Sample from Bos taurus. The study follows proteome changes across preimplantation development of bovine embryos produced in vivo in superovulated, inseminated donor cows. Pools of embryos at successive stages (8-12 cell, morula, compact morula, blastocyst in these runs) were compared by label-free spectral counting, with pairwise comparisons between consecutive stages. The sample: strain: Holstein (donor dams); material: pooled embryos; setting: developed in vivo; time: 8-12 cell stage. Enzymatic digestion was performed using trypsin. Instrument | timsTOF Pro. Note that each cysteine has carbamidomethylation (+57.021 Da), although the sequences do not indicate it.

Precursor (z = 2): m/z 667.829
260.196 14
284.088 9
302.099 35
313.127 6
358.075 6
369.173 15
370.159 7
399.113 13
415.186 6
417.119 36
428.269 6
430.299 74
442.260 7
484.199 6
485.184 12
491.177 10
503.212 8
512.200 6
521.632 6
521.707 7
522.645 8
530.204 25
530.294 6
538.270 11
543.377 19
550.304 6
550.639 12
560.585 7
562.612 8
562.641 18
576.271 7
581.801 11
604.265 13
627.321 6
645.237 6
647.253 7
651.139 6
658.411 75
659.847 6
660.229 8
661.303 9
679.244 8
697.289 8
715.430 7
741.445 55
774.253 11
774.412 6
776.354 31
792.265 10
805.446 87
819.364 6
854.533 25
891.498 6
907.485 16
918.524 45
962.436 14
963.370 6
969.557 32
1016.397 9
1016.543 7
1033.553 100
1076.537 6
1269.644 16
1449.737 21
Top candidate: DGEDLM(ox)DIGILK
Estimated probability: 99%
Elemental formula: C56H95N13O22S; Explained intensity: 64%; Backbone bonds with an ion: 8 of 11; Observed mass: 1333.643 Da
Annotation:
260.196: y2+
284.088: b3-H2O+
302.099: b3+
399.113: b4-H2O+
417.119: b4+
430.299: y4+
491.177: internal DLM(ox)D
512.200: b5-H2O+
530.204: b5+
543.377: y5+
581.801: y10++
658.411: y6+
741.445: y7-CH4SO+
774.253: b7-H2O+
792.265: b7+
805.446: y7+
854.533: y8-CH4SO+
918.524: y8+
969.557: y9-CH4SO+
1016.543: y9-NH3+
1033.553: y9+